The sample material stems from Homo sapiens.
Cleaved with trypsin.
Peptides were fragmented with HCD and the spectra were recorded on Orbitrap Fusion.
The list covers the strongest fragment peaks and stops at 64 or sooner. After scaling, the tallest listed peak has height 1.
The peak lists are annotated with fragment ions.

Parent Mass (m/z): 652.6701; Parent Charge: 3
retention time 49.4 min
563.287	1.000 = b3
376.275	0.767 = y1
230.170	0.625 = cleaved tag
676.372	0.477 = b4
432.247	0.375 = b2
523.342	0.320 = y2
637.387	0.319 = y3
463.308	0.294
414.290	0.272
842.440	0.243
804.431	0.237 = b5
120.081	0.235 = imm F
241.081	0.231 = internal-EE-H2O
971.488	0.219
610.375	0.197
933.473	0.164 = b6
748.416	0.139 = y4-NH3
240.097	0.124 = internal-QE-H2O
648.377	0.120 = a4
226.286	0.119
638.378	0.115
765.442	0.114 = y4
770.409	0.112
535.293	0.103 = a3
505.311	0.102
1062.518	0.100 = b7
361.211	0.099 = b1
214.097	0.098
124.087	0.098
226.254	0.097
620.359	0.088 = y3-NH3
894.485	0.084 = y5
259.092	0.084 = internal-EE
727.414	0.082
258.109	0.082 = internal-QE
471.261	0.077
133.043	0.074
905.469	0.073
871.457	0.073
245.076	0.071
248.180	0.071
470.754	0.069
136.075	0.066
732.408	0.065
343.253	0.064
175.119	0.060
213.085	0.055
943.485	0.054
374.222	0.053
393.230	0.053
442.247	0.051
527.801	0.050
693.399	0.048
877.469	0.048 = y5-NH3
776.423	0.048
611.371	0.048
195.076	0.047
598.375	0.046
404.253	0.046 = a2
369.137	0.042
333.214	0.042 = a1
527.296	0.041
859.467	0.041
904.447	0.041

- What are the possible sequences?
  [TMT6plex]-MAMIQEEEQNFK[TMT6plex] (confidence 99%)